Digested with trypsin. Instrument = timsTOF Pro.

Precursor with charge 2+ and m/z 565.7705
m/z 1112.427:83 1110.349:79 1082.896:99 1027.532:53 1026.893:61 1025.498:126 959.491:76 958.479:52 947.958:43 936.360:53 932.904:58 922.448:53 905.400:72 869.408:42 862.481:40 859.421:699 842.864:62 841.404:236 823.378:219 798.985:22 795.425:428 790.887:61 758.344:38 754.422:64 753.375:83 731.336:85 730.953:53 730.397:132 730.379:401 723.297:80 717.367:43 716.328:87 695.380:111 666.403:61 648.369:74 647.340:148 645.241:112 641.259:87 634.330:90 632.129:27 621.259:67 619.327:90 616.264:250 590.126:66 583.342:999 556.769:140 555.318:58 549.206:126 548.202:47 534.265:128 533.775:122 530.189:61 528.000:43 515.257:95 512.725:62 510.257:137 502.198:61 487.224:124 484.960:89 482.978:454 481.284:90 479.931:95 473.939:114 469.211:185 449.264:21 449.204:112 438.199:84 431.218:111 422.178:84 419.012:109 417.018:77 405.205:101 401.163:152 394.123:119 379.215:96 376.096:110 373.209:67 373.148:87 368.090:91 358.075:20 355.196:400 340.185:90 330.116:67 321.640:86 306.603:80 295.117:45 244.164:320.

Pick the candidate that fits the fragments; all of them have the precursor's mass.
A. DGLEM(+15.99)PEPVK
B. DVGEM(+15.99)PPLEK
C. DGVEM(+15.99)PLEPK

C, that is, DGVEM(+15.99)PLEPK. Per candidate, the matched b and y ions number 1 for A, 5 for B and 9 for C.

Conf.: very strong, 99%
Peaks accounted for: 244.16: y2, 340.19: internal-PLE, 355.20: y3-H2O, 373.21: y3, 401.16: b4, 487.22: internal-EM(+15.99)PL, 530.19: b5-H2O, 533.78: prec-CH4SO++, 548.20: b5, 556.77: prec-H2O++, 583.34: y5, 730.38: y6, 758.34: b7, 795.43: y7-CH4SO, 823.38: b8-CH4SO, 841.40: y7-H2O, 859.42: y7, 958.48: y8